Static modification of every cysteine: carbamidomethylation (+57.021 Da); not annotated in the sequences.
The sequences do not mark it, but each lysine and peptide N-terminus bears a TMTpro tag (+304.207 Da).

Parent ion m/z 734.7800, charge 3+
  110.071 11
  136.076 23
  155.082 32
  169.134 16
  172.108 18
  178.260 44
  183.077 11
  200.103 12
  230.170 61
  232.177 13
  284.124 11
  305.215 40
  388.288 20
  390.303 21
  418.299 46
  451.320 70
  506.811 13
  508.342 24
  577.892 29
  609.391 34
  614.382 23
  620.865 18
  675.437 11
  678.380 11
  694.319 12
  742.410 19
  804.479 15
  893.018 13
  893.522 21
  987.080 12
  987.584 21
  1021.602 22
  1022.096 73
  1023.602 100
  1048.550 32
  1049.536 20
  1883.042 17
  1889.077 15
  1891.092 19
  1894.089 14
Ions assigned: y1 = 451.320 | y2 = 508.342 | y3 = 609.391 | y5++ = 577.892 | y11++ = 893.018 | b1 = 418.299 | b4 = 675.437 | b5 = 804.479 | b7 = 1048.550 | a1 = 390.303 | tag ion = 305.215 | y11++ iso1 = 893.522
Best match: ISGLEEDLKTGK [very high]
Elemental formula: C79[13C]21H171N17[15N]6O30
Monoisotopic mass: 2201.3089 Da
Precursor error: +4.2 ppm
Share of listed intensity explained: 34%
Cleavages seen: 7 of 11
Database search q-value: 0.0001
Protein match: Rho-associated protein kinase 2 (Rock2, P70336)
Stretches of unproven order: S2-L4, E6-D7, L8-K9

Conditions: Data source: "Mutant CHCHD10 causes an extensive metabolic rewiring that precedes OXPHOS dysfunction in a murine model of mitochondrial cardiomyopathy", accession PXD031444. Origin (species): Mus musculus. Sample conditions: material: heart. For digestion, trypsin was used. How were the spectra acquired? On Orbitrap Fusion Lumos, using HCD.